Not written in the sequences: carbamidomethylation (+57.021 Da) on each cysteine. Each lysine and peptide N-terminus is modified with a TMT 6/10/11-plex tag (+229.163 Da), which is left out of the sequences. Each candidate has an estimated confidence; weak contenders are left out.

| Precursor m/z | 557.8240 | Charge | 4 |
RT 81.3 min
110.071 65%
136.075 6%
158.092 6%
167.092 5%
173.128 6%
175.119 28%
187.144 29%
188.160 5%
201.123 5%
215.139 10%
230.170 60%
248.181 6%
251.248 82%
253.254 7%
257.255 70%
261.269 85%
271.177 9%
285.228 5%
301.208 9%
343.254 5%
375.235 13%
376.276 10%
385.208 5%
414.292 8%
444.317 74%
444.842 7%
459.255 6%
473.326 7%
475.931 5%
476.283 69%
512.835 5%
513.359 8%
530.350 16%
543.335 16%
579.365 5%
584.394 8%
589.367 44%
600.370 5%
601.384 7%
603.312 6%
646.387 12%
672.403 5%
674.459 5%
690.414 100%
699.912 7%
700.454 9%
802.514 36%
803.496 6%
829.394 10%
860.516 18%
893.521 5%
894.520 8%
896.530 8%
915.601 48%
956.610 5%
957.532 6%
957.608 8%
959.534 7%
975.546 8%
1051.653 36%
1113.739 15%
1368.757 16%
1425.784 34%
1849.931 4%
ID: KSQLHSNDGITITSIR [99%]
Modified residues: only the fixed ones | Chemical formula: C90[13C]8H168N26[15N]2O30 | Calculated monoisotopic mass: 2227.2690 Da | Explained intensity: 51% | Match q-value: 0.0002 | Observed mass: 2227.267 Da | Residues the ladder does not order: K1-S2, H5-N7, S14-I15
Fragment annotation:
| m/z | ion |
|---|---|
| 110.071 | imm. H |
| 158.092 | y1-NH3 |
| 173.128 | int(SI-CO) |
| 175.119 | y1 |
| 187.144 | int(IT-CO) |
| 201.123 | int(SI) |
| 215.139 | int(IT) |
| 230.170 | tag ion |
| 271.177 | y2-NH3 |
| 375.235 | y3 |
| 459.255 | y4-NH3 |
| 475.931 | b9+++ |
| 476.283 | y4 |
| 589.367 | y5 |
| 672.403 | y6-H2O |
| 674.459 | b2 |
| 690.414 | y6 |
| 802.514 | b3 |
| 803.496 | y7 |
| 860.516 | y8 |
| 915.601 | b4 |
| 957.532 | y9-H2O |
| 975.546 | y9 |
| 1368.757 | b8 |
| 1425.784 | b9 |

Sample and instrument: The origin of the sample is Mytilus galloprovincialis. Sample details: run type: fraction series; material: gills; mixed conditions: control, solvent control (acetone) and TDCPP 10 µg/L at 7 and 28 days; extract: high pH reversed-phase peptide fraction; fraction: fraction 7. Proteolytic enzyme: trypsin. The data come from LTQ Orbitrap Elite.